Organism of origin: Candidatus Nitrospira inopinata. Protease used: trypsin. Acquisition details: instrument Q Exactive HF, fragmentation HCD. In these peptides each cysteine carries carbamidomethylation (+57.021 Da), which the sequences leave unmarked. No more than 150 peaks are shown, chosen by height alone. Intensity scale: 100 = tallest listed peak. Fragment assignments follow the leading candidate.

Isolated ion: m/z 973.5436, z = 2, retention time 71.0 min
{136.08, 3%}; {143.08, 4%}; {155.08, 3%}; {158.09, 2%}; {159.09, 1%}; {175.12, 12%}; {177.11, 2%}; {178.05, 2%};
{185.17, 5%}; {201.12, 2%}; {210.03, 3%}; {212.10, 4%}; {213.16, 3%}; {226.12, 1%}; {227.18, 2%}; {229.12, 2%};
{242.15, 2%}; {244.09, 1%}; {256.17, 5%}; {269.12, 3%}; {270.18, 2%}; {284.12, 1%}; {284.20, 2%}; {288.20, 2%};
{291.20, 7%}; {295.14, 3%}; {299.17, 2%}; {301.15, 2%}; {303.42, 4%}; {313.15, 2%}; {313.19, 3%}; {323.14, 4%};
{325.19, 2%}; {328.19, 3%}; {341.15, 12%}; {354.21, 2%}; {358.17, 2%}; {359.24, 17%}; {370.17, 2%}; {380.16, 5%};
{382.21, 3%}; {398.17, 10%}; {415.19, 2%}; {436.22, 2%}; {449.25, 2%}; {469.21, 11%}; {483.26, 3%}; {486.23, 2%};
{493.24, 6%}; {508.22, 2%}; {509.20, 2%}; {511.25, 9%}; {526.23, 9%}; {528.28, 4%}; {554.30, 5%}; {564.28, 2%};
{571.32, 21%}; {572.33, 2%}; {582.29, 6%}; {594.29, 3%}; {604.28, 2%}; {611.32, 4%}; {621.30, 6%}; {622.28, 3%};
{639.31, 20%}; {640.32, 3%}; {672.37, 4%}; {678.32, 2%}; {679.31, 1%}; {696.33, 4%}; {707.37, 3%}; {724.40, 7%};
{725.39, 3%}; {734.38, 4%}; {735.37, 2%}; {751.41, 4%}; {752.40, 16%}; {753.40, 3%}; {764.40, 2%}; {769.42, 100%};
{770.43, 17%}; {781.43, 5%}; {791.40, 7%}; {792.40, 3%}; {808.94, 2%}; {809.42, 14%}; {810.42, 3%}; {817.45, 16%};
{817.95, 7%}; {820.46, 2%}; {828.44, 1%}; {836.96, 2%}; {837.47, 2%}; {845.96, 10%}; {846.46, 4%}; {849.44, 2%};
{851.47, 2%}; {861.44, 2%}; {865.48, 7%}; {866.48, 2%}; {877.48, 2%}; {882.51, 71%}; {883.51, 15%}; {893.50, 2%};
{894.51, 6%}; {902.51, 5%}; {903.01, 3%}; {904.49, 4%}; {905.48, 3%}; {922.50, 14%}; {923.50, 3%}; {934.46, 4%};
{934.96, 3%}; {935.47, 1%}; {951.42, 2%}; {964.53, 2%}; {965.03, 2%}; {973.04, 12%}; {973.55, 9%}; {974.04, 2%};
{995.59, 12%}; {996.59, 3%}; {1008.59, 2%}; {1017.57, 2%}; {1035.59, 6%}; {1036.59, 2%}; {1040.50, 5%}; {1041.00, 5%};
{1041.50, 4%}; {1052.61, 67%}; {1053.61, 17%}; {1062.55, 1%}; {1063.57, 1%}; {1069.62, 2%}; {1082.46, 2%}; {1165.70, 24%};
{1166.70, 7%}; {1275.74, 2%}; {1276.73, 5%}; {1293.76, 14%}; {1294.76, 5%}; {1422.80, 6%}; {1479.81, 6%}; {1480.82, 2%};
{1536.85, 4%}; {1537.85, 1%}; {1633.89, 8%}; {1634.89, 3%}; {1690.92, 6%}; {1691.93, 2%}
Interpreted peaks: y1 +R 175.12, y2 +L 288.20, y3 +A 359.24, y5 +PD 571.32, y6 +T 672.37, y7 +P 769.42, y8 +L 882.51, y9 +I 995.59, y10 +G 1052.61, y11 +L 1165.70, y12 +Q 1293.76, y13 +E 1422.80, y14 +G 1479.81, y15 +G 1536.85, y16 +P 1633.89, y16++ 817.45, y17 +G 1690.92, y17++ 845.96, y18++ +I 902.51, b1 +(carb)-V 143.08, b2 +I 256.17, b3 +G 313.19, y1-NH3 158.09, y5-NH3 554.30, y7-H2O 751.41, y7-NH3 752.40, y8-NH3 865.48, y10-NH3 1035.59, y12-H2O 1275.74, y12-NH3 1276.73, y16-NH3++ 808.94, y17-H2O++ 836.96, y18-H2O++ 893.50, b5-H2O 449.25, b10-NH3 934.46, precursor-H2O++ 964.53, internal GP 155.08, internal GPG 212.10, internal IL 227.18, internal QL 242.15, internal GGE 244.09, internal GPGG 269.12, internal PDA 284.12, internal LGI 284.20, internal QLG 299.17, internal IGPG 325.19, internal PGGE 341.15, internal PGGEQ 469.21, internal PGGEQL 582.29, y5 isotope 572.33, y7-NH3 isotope 753.40, y7 isotope 770.43, y16++ isotope 817.95, y17++ isotope 846.46, y8-NH3 isotope 866.48, y8 isotope 883.51, y18++ isotope 903.01, b10-NH3 isotope 935.47, precursor-H2O++ isotope 965.03, y9 isotope 996.59, y10-NH3 isotope 1036.59, y10 isotope 1053.61, y11 isotope 1166.70, y12 isotope 1294.76, y14 isotope 1480.82, y15 isotope 1537.85, y16 isotope 1634.89, y17 isotope 1691.93
Likeliest peptide: (carb)-VIGPGGEQLGILPTPDALR - fairly high, 85%
Bonds covered: 17 of 18
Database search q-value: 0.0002
Measured neutral mass: 1945.073 Da
Order not fixed by the main ion series: P15-D16